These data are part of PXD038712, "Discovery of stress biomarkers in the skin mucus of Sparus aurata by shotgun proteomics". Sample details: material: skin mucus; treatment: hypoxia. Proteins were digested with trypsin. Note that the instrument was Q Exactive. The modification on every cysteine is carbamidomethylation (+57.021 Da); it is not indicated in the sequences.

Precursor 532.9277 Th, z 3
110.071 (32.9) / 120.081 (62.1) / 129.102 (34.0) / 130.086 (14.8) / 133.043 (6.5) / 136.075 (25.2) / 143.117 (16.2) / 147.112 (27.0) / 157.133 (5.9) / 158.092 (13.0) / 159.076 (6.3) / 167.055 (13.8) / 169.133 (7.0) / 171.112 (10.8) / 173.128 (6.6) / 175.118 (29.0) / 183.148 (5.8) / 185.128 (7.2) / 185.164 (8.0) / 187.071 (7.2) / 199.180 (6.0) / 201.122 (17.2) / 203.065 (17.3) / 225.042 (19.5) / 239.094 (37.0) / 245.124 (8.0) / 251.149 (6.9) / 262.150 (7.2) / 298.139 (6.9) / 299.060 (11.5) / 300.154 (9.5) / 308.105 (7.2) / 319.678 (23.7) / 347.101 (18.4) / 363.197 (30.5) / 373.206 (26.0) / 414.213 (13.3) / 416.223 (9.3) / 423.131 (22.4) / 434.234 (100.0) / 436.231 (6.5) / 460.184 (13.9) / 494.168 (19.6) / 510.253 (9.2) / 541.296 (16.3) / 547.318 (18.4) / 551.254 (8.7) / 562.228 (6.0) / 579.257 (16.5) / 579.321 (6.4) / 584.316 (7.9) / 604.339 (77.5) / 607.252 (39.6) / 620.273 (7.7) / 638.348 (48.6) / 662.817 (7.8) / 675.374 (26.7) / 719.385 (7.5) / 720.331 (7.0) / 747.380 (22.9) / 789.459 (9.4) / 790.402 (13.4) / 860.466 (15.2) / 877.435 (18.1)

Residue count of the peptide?
Residue count: 15.

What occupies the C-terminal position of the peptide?
Arginine, R.

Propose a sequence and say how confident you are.
1. FCDALISDAGIATSR, very strong, 99%

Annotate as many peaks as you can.
120.081: imm. F, 133.043: imm. C(cam), 143.117: int. GI-CO, 157.133: int. AL-CO, 158.092: y1-NH3+, 159.076: int. DA-CO, 171.112: int. GI, 173.128: int. IS-CO, 175.118: y1+, 185.128: int. AL, 187.071: int. DA, 201.122: int. IS, 203.065: int. SD, 245.124: y2-NH3+, 262.150: y2+, 300.154: int. DAL, 308.105: b2+, 347.101: int. CDA, 363.197: y3+, 373.206: int. IATS, 416.223: y4-H2O+, 423.131: b3+, 434.234: y4+, 460.184: int. CDAL, 494.168: b4+, 547.318: y5+, 579.257: a5+, 604.339: y6+, 607.252: b5+, 675.374: y7+, 720.331: b6+, 790.402: y8+, 877.435: y9+

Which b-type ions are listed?
b2, b3, b4, b5 and b6.

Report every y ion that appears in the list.
y1, y2, y3, y4, y5, y6, y7, y8 and y9.

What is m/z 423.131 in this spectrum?
The ion b3+ accounts for m/z 423.131: the first 3 residues (FCD), charge 1+.